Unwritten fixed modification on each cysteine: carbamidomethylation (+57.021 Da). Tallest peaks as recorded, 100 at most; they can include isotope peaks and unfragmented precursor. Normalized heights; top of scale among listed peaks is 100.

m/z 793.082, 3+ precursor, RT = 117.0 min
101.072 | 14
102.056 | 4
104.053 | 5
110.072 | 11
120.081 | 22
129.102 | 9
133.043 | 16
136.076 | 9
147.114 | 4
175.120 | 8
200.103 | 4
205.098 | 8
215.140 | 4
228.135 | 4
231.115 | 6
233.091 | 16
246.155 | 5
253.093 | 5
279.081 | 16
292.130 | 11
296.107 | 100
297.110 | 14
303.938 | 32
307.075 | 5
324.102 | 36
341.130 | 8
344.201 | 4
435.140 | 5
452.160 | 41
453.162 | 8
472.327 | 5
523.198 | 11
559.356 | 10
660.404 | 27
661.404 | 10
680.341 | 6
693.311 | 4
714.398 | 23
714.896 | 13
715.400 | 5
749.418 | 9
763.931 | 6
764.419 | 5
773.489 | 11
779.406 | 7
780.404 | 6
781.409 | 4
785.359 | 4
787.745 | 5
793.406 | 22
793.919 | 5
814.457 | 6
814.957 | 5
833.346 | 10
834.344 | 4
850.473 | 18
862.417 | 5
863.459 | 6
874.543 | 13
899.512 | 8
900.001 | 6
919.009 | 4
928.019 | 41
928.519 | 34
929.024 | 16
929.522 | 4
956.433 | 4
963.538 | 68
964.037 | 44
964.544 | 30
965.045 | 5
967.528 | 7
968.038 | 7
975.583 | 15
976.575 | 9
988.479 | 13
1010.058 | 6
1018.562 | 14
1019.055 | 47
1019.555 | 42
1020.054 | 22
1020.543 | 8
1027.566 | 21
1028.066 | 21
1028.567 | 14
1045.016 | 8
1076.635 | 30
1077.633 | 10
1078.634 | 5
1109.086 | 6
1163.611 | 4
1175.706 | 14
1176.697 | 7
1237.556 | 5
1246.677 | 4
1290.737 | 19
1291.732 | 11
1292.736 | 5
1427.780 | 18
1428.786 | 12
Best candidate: CYQAGGLTVHDVTTTLTSLLAR
Conf.: confident, 99%
Formula: C102H169N29O34S
Intensity explained: 75%
Protein match: Epiplakin (Eppk1, Q8R0W0)
Species: Mus musculus
Measured neutral mass: 2376.224 Da
Marked peaks: immonium Q (101.07) | immonium H (110.07) | a1 (133.04) | immonium Y (136.08) | y1 (175.12) | internal QA (200.10) | internal LT (215.14) | internal GGL (228.14) | y2 (246.16) | internal HD (253.09) | internal YQ (292.13) | a2 (296.11) | a2 iso1 (297.11) | b2 (324.10) | b3-NH3 (435.14) | b3 (452.16) | b3 iso1 (453.16) | y4 (472.33) | b4 (523.20) | y5 (559.36) | y6 (660.40) | y6 iso1 (661.40) | b13-NH3(2+) (693.31) | y13(2+) (714.40) | y13(2+) iso1 (714.90) | y13(2+) iso2 (715.40) | y14(2+) (763.93) | y7 (773.49) | y15(2+) (814.46) | y15(2+) iso1 (814.96) | y8 (874.54) | y17(2+) (899.51) | y18-H2O(2+) (919.01) | y18(2+) (928.02) | y18(2+) iso1 (928.52) | y18(2+) iso2 (929.02) | y18(2+) iso3 (929.52) | y19(2+) (963.54) | y19(2+) iso1 (964.04) | y19(2+) iso2 (964.54) | y19(2+) iso3 (965.05) | y9 (975.58) | y20-H2O(2+) (1018.56) | y20-NH3(2+) (1019.06) | y20-NH3(2+) iso1 (1019.56) | y20-NH3(2+) iso2 (1020.05) | y20(2+) (1027.57) | y20(2+) iso1 (1028.07) | y20(2+) iso2 (1028.57) | y10 (1076.64) | y10 iso1 (1077.63) | y10 iso2 (1078.63) | y21(2+) (1109.09) | y11 (1175.71) | y12 (1290.74) | y12 iso1 (1291.73) | y12 iso2 (1292.74) | y13 (1427.78) | y13 iso1 (1428.79)

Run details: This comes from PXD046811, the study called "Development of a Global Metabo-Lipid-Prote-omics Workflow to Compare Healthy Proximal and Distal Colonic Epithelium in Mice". The specimen is from Mus musculus. MTBE/MeOH/NH4Cl extraction; protein pellet lysed in urea, reduced, alkylated, trypsin digested, C18 desalted; nanoLC Q Exactive HF-X, DDA, positive mode. Sample details: genotype: wild type; health: healthy. Proteins were digested with trypsin. Precursors were fragmented using HCD; instrument: Q Exactive HF-X.